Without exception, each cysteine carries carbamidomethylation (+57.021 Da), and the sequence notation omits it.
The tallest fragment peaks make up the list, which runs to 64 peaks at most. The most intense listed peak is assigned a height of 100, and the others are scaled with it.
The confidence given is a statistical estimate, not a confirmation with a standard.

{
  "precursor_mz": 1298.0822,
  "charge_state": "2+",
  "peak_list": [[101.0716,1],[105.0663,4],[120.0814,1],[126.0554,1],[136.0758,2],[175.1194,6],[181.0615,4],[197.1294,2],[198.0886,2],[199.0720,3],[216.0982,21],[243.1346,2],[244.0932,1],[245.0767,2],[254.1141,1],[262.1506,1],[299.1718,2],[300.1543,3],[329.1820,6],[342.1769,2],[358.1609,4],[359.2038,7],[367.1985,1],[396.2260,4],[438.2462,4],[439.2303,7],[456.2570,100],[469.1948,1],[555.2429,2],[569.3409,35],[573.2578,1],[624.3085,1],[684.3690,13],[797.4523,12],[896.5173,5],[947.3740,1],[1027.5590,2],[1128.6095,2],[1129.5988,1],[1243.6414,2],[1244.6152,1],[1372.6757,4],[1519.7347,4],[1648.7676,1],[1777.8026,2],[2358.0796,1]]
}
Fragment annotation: y(4) at 456.2570, y(5) at 569.3409, b(2) at 216.0982, y(6) at 684.3690, y(7) at 797.4523, y(3) at 359.2038, y(4)-NH3 at 439.2303, y(1) at 175.1194, b(3) at 329.1820, y(8) at 896.5173, y(4)-H2O at 438.2462, internal LED at 358.1609, y(13) at 1519.7347, y(12) at 1372.6757, b(2)-NH3 at 199.0720, b(5)-H2O at 555.2429, internal LE at 243.1346, y(11) at 1243.6414, y(10) at 1128.6095, y(3)-NH3 at 342.1769, y(9) at 1027.5590, b(2)-H2O at 198.0886, internal ED at 245.0767, imm F at 120.0814, b(5) at 573.2578, b(8) at 947.3740, imm Q at 101.0716, y(2) at 262.1506, internal NE at 244.0932
Peptide: SQLEDMNEEFEDTMVIDLPPSR
ID confidence: 99%
PTMs: none
Molecular formula: C109H171N27O42S2
Calculated mass: 2594.1516 Da
Mass error: -0.7 ppm
Intensity explained: 88%
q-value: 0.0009
Organism: Homo sapiens
Measured neutral mass: 2594.150 Da
Residues the ladder does not order: S1-Q2, E4-D5, M6-E8

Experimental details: Organism: Homo sapiens. Recorded for this sample: strain: HCT116 RAD21-mAID-mClover OsTIR1; material: chromatin-bound protein immunoprecipitate. Digestion protease: trypsin. The data come from Q Exactive. Fragment peaks have been charge-reduced to 1+ wherever their charge could be determined.